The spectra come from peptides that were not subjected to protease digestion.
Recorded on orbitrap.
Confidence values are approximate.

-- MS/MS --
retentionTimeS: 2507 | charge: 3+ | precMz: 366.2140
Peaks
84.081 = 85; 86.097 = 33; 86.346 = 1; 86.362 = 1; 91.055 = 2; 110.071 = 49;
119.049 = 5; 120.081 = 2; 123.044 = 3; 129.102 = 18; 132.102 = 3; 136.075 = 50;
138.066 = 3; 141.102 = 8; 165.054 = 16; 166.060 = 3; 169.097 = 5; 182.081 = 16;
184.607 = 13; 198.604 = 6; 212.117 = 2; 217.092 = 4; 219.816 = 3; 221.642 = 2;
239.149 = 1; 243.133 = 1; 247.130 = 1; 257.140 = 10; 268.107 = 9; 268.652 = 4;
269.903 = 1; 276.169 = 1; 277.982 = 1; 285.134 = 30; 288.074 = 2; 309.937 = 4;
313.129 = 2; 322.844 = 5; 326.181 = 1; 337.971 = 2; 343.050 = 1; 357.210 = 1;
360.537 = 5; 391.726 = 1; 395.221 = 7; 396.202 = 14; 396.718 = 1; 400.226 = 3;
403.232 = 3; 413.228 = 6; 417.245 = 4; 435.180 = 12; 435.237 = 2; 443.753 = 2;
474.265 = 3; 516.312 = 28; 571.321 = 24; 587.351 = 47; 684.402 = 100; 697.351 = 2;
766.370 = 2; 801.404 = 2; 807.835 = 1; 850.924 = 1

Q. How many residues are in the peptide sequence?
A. The peptide is 9 residues long.

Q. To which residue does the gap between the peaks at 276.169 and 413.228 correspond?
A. The match is histidine (H): gap 137.059, residue mass 137.059.

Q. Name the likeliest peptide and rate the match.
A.
- KFHPAVREL (99%)

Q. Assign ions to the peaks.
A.
| m/z | ion |
|---|---|
| 132.102 | y1 |
| 417.245 | y3 |
| 516.312 | y4 |
| 587.351 | y5 |
| 684.402 | y6 |
| 276.169 | b2 |
| 413.228 | b3 |
| 243.133 | y2-H2O |
| 395.221 | b3-H2O |
| 396.202 | b3-NH3 |
| 198.604 | b3-NH3^2 |
| 247.130 | b4-NH3^2 |
| 474.265 | b8-H2O^2 |
| 360.537 | precursor-NH3^3 |
| 141.102 | internal-PA-CO |
| 169.097 | internal-PA |
| 257.140 | internal-FH-CO |
| 285.134 | internal-FH |
| 84.081 | imm(K-NH3) |
| 86.097 | imm(L/I) |
| 110.071 | imm(H) |
| 120.081 | imm(F) |

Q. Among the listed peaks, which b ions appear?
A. b2 and b3.

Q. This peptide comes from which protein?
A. Jouberin (AHI1, Q8N157), residues 704 to 712.

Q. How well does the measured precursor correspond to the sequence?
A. The m/z calculates to 366.2136, so the error is +1.1 ppm.